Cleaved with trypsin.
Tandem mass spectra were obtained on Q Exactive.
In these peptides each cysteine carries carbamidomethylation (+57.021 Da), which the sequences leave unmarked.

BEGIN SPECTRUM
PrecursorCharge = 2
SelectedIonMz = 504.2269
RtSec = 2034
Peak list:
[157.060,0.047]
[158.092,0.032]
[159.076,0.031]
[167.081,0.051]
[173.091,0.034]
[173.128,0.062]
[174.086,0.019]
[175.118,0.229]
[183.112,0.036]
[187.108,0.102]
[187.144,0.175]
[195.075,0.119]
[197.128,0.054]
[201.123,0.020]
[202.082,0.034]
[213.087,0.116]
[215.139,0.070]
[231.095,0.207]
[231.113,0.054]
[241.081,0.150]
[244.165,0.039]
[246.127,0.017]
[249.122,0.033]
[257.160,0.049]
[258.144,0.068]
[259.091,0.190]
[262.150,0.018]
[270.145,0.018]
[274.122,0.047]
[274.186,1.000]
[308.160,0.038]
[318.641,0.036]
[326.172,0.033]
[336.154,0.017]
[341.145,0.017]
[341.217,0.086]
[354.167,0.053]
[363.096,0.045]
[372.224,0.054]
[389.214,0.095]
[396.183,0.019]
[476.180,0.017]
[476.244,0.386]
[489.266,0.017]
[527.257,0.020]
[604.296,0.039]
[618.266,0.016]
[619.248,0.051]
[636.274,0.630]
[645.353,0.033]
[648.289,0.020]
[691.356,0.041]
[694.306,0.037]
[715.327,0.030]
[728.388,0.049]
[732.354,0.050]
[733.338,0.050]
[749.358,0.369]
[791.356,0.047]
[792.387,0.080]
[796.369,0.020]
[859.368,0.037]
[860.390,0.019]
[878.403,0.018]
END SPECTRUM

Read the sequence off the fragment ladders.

Given a precursor m/z of 504.2269 and a charge of 2+, the neutral mass equals 1006.439 Da.

From a start of water plus a proton (19.018), the y ions read from the C-terminal end:
y1 175.118: +156.100 = R
y2 274.186: +99.068 = V
y3 389.214: +115.028 = D
y4 476.244: +87.030 = S
y5 636.274: +160.030 = C(+57.02)
y6 749.358: +113.084 = L/I
y7 878.403: +129.045 = E
Intact peptide (MH+) less the final y ion: 129.04 = E

Spectrum assigned to EELCSDVR (calc. 1006.439 Da). Telling L from I takes more than these masses.

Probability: 0.99
Fragment assignments:
158.092 → y1-NH3
175.118 → y1
231.095 → a2
241.081 → b2-H2O
246.127 → int LC-CO
257.160 → y2-NH3
259.091 → b2
274.122 → int LC
274.186 → y2
318.641 → y5++
354.167 → b3-H2O
363.096 → int CSD
389.214 → y3
476.180 → int LCSD
476.244 → y4
618.266 → y5-H2O
636.274 → y5
749.358 → y6
860.390 → y7-H2O
878.403 → y7